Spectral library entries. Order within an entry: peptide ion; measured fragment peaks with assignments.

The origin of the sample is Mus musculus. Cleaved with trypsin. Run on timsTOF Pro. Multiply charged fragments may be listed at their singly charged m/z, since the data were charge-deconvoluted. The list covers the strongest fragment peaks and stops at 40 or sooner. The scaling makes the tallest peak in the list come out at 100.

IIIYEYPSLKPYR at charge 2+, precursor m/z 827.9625
292.17 11
293.11 8 internal-YE
369.20 9
403.12 11
406.20 10 internal-IYE
450.24 6
519.28 21 internal-IIYE
530.26 6
535.24 7
557.24 9
562.75 7
565.24 7
593.36 7
605.37 7
606.79 8
640.82 6
654.34 9
674.33 15
714.87 12 y11^2
760.86 9
763.45 16 y6
773.39 7
792.43 12
806.87 8
808.18 6
835.41 7
844.47 6
860.50 100 y7
878.39 9
898.49 9
935.48 10
1011.53 8
1023.56 66 y8
1152.60 24 y9
1249.55 8
1315.68 10 y10
1316.67 34
1428.76 22 y11
1431.75 8
1655.77 31
Probability correct: 0.99